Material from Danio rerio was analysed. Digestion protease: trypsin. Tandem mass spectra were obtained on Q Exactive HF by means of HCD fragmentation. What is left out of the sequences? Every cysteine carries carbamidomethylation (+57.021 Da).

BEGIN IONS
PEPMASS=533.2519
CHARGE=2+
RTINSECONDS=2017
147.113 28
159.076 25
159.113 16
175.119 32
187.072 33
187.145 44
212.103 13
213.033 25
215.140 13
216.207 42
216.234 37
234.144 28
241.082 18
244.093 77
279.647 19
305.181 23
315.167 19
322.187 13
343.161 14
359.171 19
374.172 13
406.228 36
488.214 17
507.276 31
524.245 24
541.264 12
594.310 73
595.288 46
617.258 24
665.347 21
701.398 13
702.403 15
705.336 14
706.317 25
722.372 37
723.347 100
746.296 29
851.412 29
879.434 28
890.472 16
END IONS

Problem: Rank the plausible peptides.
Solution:
1. DAGVQASFDR - 99%

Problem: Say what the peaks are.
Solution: y1 at 175.12; y4 at 524.25; y5 at 595.29; y6 at 723.35; y8 at 879.43; b2 at 187.07; b3 at 244.09; b4 at 343.16; y6-H2O at 705.34; y6-NH3 at 706.32; a2 at 159.08; a4 at 315.17
Further peaks fit a co-eluting peptide: NPFEEEEGASTTASK [z=3] - y1 at 147.11; b2 at 212.10; y2 at 234.14; y3 at 305.18; b3 at 359.17; y4 at 406.23; b4 at 488.21; y5 at 507.28; y6 at 594.31; b5 at 617.26; y7 at 665.35; y8 at 722.37; b6 at 746.30; y9 at 851.41